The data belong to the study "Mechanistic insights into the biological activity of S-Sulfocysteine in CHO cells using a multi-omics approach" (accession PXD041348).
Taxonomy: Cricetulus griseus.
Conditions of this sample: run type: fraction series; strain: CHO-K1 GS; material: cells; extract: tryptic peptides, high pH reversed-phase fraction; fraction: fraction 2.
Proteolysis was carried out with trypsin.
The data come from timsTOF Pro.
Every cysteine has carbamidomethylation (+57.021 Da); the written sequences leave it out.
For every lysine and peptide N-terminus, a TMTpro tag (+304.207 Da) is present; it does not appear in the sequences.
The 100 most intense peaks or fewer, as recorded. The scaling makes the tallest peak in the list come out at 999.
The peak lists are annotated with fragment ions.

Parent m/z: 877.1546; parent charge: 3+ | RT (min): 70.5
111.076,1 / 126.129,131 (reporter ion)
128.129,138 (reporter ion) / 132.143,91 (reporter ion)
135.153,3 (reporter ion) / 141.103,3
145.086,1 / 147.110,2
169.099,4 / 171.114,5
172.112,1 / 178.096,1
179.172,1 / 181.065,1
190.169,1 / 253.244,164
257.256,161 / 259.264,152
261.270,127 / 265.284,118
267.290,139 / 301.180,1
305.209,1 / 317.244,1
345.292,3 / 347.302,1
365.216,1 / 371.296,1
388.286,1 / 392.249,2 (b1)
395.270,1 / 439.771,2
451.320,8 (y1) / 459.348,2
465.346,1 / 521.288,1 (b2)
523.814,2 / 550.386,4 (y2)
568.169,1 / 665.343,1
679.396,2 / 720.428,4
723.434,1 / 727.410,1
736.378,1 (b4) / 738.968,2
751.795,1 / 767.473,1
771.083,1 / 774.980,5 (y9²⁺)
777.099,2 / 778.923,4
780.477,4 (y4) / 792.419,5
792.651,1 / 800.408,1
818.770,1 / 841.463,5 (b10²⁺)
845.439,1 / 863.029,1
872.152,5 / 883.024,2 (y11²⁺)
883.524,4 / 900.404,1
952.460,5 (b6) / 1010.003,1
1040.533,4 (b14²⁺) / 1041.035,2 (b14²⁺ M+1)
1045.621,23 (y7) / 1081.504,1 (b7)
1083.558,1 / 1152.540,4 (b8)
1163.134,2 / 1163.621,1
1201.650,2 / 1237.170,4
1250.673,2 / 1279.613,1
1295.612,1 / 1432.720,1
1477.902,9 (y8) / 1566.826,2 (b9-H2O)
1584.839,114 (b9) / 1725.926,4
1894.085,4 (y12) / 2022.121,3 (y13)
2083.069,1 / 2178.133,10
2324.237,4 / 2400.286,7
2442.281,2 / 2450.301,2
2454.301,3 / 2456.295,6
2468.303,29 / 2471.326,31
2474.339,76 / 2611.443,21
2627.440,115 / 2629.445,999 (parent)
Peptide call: SESQESEAKPAPTEVK (confidence 60%)
Neutral mass: 2628.442 Da